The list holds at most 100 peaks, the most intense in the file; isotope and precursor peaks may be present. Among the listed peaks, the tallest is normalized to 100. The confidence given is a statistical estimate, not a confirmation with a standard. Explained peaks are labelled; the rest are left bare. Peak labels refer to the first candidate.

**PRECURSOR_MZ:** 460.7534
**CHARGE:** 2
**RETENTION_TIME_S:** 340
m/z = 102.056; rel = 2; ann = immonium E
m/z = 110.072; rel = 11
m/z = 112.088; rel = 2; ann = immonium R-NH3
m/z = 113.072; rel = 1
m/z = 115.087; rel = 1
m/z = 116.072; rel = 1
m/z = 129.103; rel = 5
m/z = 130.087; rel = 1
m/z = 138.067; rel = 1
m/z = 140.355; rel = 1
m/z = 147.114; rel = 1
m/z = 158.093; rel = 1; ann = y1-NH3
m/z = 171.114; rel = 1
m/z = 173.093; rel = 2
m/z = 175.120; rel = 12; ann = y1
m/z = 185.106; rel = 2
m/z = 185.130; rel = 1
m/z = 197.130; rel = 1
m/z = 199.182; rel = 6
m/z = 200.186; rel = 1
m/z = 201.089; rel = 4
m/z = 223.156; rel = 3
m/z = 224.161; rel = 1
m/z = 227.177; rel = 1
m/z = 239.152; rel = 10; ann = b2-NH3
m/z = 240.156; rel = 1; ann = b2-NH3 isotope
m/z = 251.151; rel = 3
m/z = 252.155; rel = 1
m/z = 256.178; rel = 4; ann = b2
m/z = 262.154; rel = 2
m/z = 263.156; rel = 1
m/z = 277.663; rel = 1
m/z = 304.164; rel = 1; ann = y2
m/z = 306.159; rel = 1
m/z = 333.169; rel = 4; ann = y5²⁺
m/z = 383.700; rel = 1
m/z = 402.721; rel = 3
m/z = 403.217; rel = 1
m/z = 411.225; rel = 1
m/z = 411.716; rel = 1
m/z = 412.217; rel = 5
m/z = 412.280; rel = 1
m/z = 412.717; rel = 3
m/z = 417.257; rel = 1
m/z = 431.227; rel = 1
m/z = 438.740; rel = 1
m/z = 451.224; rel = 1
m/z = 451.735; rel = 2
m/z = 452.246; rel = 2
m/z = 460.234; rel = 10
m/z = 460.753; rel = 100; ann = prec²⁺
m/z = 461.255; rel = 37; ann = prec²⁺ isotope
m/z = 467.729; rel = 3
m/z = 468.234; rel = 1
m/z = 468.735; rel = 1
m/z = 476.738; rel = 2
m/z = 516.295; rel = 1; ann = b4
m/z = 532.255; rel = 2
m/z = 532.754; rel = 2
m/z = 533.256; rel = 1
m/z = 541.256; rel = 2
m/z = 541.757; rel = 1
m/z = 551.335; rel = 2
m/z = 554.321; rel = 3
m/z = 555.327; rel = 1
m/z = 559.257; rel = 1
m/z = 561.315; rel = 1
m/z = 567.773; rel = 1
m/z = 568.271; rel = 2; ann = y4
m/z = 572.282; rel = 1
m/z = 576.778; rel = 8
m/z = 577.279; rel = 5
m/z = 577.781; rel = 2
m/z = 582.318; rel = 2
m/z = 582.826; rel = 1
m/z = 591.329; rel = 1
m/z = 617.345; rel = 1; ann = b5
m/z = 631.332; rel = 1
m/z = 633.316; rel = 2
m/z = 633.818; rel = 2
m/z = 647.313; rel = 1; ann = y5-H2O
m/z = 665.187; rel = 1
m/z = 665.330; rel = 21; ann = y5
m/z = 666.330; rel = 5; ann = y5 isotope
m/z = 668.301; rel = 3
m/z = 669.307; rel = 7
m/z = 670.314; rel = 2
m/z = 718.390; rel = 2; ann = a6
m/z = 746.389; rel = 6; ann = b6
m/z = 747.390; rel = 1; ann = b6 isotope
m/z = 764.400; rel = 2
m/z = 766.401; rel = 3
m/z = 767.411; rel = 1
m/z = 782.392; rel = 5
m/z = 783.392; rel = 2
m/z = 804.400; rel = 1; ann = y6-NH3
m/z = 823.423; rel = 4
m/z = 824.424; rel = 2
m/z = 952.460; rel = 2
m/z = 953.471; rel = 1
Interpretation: VRPYTER, secure, 99%
Formula: C40H65N13O12
Calculated mass: 919.4876 Da
Precursor error: +5.1 ppm
Share of listed intensity explained: 56%
Backbone bonds with an ion: 5 of 6
Species: Acididesulfobacillus acetoxydans
Observed mass: 919.492 Da
Order not shown by the fragments: V1-R2
Likely interfering peptide: ILAEEGPDHNKR (3+, m/z 460.24): 227.177 -> b2, 417.257 -> y3, 554.321 -> y4, 766.401 -> y6, 823.423 -> y7, 952.460 -> y8

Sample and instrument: Sample origin: Acididesulfobacillus acetoxydans. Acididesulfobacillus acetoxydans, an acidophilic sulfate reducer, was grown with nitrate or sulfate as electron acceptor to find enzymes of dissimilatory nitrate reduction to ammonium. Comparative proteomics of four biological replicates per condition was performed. The sample: strain: DSM 29876; material: cells; medium: anoxic basal medium with glycerol and yeast extract; time: mid-exponential phase; treatment: nitrate as electron acceptor (20 mM nitrate). The peptides come from proteins digested with trypsin. Acquisition details: instrument Orbitrap Exploris 480, fragmentation HCD.